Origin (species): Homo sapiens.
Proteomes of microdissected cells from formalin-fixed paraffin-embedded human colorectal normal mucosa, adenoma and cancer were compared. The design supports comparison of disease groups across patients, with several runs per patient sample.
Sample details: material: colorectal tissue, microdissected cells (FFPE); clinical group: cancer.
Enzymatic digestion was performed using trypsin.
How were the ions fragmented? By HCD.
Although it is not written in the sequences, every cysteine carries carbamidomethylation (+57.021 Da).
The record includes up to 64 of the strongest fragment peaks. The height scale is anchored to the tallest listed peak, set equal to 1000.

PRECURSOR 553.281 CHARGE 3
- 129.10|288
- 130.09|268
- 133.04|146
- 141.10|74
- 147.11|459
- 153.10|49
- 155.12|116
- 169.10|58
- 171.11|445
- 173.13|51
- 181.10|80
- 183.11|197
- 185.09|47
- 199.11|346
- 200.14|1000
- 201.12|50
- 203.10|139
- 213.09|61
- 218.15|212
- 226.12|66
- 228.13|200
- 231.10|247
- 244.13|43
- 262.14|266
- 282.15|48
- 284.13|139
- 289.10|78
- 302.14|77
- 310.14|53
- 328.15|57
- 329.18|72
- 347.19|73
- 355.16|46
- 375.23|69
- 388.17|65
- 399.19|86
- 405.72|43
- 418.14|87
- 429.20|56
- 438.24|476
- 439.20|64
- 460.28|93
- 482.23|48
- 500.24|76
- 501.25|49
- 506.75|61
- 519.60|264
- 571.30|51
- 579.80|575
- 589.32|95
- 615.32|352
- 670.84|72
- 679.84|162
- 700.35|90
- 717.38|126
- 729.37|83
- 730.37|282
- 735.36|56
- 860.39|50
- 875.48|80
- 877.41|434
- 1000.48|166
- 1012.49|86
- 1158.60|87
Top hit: TPTEAPADCRALIDK
Estimated confidence: 99%
Close rivals: none found
Modified residues: only the fixed ones
Calculated mass: 1656.8141 Da
From protein: E3 ubiquitin-protein ligase HUWE1 (HUWE1, Q7Z6Z7)
Residues: 11-25
Taxon: Homo sapiens
Order not fixed by the main ion series: P6-D8, C9-L12
Assigned peaks:
- 129.10|288 (y1-H2O)
- 130.09|268 (y1-NH3)
- 133.04|146 (immonium C(cam))
- 141.10|74 (int. AP-CO)
- 147.11|459 (y1)
- 153.10|49 (?)
- 155.12|116 (?)
- 169.10|58 (int. AP)
- 171.11|445 (a2)
- 173.13|51 (?)
- 181.10|80 (b2-H2O)
- 183.11|197 (?)
- 185.09|47 (?)
- 199.11|346 (b2)
- 200.14|1000 (?)
- 201.12|50 (?)
- 203.10|139 (int. TE-CO)
- 213.09|61 (int. TE-H2O)
- 218.15|212 (?)
- 226.12|66 (?)
- 228.13|200 (?)
- 231.10|247 (int. TE)
- 244.13|43 (y2-H2O)
- 262.14|266 (y2)
- 282.15|48 (b3-H2O)
- 284.13|139 (int. PAD)
- 289.10|78 (?)
- 302.14|77 (int. TEA)
- 310.14|53 (int. PTE-H2O)
- 328.15|57 (int. PTE)
- 329.18|72 (?)
- 347.19|73 (?)
- 355.16|46 (int. APAD)
- 375.23|69 (y3)
- 388.17|65 (?)
- 399.19|86 (int. PTEA)
- 405.72|43 (?)
- 418.14|87 (?)
- 429.20|56 (b4)
- 438.24|476 (y7(2+))
- 439.20|64 (?)
- 460.28|93 (?)
- 482.23|48 (b5-H2O)
- 500.24|76 (b5)
- 501.25|49 (?)
- 506.75|61 (?)
- 519.60|264 (y14(3+))
- 571.30|51 (?)
- 579.80|575 (y10(2+))
- 589.32|95 (?)
- 615.32|352 (y11(2+))
- 670.84|72 (y12-H2O(2+))
- 679.84|162 (y12(2+))
- 700.35|90 (?)
- 717.38|126 (?)
- 729.37|83 (?)
- 730.37|282 (y13(2+))
- 735.36|56 (?)
- 860.39|50 (?)
- 875.48|80 (y7)
- 877.41|434 (?)
- 1000.48|166 (?)
- 1012.49|86 (?)
- 1158.60|87 (y10)